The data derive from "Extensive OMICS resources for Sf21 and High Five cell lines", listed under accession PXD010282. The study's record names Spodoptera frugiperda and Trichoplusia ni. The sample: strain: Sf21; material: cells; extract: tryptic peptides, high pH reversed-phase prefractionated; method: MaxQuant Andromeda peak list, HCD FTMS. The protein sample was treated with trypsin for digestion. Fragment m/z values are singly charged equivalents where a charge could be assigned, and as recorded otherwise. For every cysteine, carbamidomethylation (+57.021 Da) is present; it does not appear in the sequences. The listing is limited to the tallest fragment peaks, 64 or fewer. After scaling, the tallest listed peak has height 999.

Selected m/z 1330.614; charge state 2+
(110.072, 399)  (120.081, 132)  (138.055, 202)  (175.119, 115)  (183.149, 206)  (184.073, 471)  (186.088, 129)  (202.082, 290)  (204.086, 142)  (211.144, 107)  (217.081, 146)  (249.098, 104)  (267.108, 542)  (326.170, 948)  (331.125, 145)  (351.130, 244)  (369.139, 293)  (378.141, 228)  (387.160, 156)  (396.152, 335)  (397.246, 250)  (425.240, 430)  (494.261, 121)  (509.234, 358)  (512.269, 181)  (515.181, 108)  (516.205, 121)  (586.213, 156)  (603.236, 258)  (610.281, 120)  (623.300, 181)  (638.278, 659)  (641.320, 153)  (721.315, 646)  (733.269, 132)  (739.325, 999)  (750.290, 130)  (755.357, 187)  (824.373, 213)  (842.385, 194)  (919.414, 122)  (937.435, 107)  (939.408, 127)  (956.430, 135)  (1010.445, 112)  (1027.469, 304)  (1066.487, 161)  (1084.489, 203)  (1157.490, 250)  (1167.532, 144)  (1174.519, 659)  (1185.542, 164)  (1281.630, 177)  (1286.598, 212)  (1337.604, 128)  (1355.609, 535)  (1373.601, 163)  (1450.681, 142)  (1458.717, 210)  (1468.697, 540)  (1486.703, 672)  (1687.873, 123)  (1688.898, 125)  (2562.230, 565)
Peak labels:
750.290	y7
1174.519	y11
267.108	b2 +HE
396.152	b3 +E
509.234	b4 +L
638.278	b5 +E
739.325	b6 +T
1084.489	b9 +PTF
1185.542	b10 +T
1286.598	b11 +T
1486.703	b13 +SI
516.205	y5-H2O
733.269	y7-NH3
1157.490	y11-NH3
249.098	b2-H2O
378.141	b3-H2O
721.315	b6-H2O
919.414	b8-H2O
1066.487	b9-H2O
1167.532	b10-H2O
1355.609	b12-H2O
1468.697	b13-H2O
610.281	a5
1458.717	a13
183.149	internal-IP-CO
184.073	internal-NS-H2O
186.088	internal-NA
202.082	internal-NS
211.144	internal-IP
217.081	internal-SE
326.170	internal-PID
331.125	internal-SEN
387.160	internal-NSNA
425.240	internal-PIDV
512.269	internal-PIDVS
110.072	imm(H)
120.081	imm(F)
Matches:
1. HEELETPTFTTSIPIDVSENSNAE [99%]
Monoisotopic mass: 2659.2137 Da | Share of listed intensity explained: 70% | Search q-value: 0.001 | Precursor neutral mass: 2659.213 Da | Order taken from the database: H1-E2, P7-F9, S12-I13, P14-V17, S18-E24